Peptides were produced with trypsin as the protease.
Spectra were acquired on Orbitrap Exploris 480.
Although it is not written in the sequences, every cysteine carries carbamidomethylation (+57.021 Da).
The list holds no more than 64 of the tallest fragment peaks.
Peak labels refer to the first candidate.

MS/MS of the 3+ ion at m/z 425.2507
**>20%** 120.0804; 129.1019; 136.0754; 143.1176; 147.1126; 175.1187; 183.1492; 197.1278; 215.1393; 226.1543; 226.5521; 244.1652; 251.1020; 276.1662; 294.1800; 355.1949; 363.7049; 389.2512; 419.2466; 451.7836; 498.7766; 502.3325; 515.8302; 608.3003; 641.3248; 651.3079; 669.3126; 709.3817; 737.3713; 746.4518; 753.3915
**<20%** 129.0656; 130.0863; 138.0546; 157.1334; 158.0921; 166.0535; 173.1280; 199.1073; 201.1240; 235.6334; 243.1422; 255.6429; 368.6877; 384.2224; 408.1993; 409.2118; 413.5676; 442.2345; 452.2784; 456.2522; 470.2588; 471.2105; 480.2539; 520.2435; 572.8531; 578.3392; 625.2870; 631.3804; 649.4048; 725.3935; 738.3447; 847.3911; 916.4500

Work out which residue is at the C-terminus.
R, that is, arginine.

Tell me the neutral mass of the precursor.
1272.730 Da, from (m/z − 1.00728) × 3.

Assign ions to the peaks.
120.0804 is F immonium, 158.0921 is y1-NH3, 175.1187 is y1, 255.6429 is b4-H2O 2+, 276.1662 is y2, 389.2512 is y3, 419.2466 is prec-H2O 3+, 451.7836 is y7 2+, 502.3325 is y4, 515.8302 is y8 2+, 572.8531 is y9 2+, 649.4048 is y5, 746.4518 is y6

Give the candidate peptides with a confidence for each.
1) ENKRPFLLTR, almost certain, 99%

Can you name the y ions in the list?
y1, y2, y3, y4, y5, y6, y7, y8 and y9.